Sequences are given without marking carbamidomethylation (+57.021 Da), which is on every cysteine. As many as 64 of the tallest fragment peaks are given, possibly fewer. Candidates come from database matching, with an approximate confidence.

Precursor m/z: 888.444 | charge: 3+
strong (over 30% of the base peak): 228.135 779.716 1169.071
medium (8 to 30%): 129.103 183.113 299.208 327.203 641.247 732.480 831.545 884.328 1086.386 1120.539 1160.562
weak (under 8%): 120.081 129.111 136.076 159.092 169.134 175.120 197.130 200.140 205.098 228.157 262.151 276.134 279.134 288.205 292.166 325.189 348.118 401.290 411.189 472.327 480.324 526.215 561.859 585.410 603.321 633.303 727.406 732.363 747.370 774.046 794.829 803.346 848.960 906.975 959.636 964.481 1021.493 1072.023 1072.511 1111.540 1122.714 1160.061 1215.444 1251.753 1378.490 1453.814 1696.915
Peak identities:
y1 +R: 175.120
y2 +L: 288.205
y3 +L: 401.290
y4 +A: 472.327
y5 +L: 585.410
y6 +F: 732.480
y7 +V: 831.545
y8 +K: 959.636
y8++: 480.324
y9 +Y: 1122.714
y9++: 561.859
y10 +E: 1251.753
y12 +SD: 1453.814
y12++: 727.406
y14 +QD: 1696.915
y14++: 848.960
y17++ +DDD: 1021.493
y18++ +T: 1072.023
y19++ +P: 1120.539
y20++ +P: 1169.071
b3 +AGV: 228.135
b4 +V: 327.203
y4-NH3++: 228.157
y19-H2O++: 1111.540
y20-H2O++: 1160.061
y20-NH3++: 1160.562
a3: 200.140
a4: 299.208
internal VP-CO: 169.134
internal VP: 197.130
internal YK: 292.166
internal PPTD: 411.189
internal PPTDD: 526.215
internal PPTDDD: 641.247
imm F: 120.081
imm Y: 136.076
Leading candidate: AGVVPPTDDDQDSDEYKVFLALLR
Certainty: 0.99
Not ruled out: -
Monoisotopic mass: 2662.3126 Da
Intensity explained: 66%
Backbone bonds with an ion: 17 of 23
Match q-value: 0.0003
Observed mass: 2662.310 Da

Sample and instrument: Enzyme used for proteolysis: trypsin. Mass spectrometer: Q Exactive. Fragmentation method: HCD.